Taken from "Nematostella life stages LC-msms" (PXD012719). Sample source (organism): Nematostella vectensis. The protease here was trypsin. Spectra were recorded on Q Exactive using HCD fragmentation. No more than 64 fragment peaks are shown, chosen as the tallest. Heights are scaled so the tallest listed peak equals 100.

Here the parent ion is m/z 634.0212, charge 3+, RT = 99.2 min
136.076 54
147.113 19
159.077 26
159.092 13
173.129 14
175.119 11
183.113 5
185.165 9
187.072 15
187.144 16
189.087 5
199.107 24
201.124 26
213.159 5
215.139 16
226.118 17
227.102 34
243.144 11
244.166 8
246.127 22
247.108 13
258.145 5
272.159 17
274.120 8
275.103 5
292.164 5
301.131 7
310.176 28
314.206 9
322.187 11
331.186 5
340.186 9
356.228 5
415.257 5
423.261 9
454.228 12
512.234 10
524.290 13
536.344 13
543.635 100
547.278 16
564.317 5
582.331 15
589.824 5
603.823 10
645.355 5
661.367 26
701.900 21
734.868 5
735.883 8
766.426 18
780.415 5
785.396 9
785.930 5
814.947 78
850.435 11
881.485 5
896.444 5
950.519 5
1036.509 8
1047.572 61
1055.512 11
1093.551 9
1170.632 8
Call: TGIPELNKPGLEDILYK (confident)
Modifications: none
Chemical formula: C87H142N20O27
Explained intensity: 52%
Bonds covered: 11 of 16
Neutral mass: 1899.042 Da
Peak labels:
136.076 54 imm Y
147.113 19 y1
159.077 26 b2
159.092 13 n/a
173.129 14 n/a
175.119 11 n/a
183.113 5 n/a
185.165 9 n/a
187.072 15 n/a
187.144 16 n/a
189.087 5 n/a
199.107 24 n/a
201.124 26 n/a
213.159 5 n/a
215.139 16 n/a
226.118 17 n/a
227.102 34 n/a
243.144 11 n/a
244.166 8 a3
246.127 22 n/a
247.108 13 n/a
258.145 5 n/a
272.159 17 b3
274.120 8 n/a
275.103 5 n/a
292.164 5 y2-H2O
301.131 7 n/a
310.176 28 y2
314.206 9 n/a
322.187 11 n/a
331.186 5 n/a
340.186 9 IPE internal
356.228 5 LNK internal
415.257 5 n/a
423.261 9 y3
454.228 12 PELN internal
512.234 10 PGLED internal
524.290 13 y9²⁺
536.344 13 y4
543.635 100 y14³⁺
547.278 16 n/a
564.317 5 n/a
582.331 15 n/a
589.824 5 n/a
603.823 10 n/a
645.355 5 y11²⁺
661.367 26 n/a
701.900 21 y12²⁺
734.868 5 n/a
735.883 8 n/a
766.426 18 y13²⁺
780.415 5 y6
785.396 9 n/a
785.930 5 n/a
814.947 78 y14²⁺
850.435 11 n/a
881.485 5 n/a
896.444 5 n/a
950.519 5 prec²⁺
1036.509 8 n/a
1047.572 61 y9
1055.512 11 n/a
1093.551 9 n/a
1170.632 8 n/a